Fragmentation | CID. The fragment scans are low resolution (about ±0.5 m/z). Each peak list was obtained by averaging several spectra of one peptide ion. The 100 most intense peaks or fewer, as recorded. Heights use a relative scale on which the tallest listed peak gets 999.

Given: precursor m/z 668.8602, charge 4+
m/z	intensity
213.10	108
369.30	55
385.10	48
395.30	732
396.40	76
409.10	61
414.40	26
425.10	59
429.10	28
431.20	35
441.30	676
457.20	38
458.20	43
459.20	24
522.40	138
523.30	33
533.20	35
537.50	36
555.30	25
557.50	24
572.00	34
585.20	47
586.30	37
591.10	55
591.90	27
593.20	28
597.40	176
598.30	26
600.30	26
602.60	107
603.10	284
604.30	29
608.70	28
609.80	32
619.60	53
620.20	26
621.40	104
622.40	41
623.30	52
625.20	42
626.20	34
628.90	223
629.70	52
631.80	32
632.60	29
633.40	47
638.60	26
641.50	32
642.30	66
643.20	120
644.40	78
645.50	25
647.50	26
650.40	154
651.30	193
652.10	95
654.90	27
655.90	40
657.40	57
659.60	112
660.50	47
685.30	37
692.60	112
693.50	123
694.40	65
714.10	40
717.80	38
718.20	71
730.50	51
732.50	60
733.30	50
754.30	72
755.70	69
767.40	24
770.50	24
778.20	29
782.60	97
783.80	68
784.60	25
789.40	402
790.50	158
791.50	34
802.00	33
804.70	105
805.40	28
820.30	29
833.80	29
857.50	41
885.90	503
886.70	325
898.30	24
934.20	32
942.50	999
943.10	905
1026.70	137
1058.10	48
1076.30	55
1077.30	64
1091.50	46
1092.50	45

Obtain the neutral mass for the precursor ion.
2671.412 Da, from (m/z − 1.00728) × 4.

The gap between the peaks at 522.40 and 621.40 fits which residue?
The residue matching the gap of 99.00 is valine (V), residue mass 99.07.

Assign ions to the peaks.
y7++ (395.30), b11+++ (441.30), y4 (522.40), y4 isotope (523.30), y5 (621.40), y5 isotope (622.40), b16+++ (628.90), y6 (692.60), y7 (789.40), y7 isotope (790.50), b21+++ (804.70), b15++ (885.90), b16++ (942.50), b18++ (1026.70)

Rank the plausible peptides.
KKELLLDMFSDVFFGIPAVLM(ox)SR
Certainty: 99%
Competing matches: n/a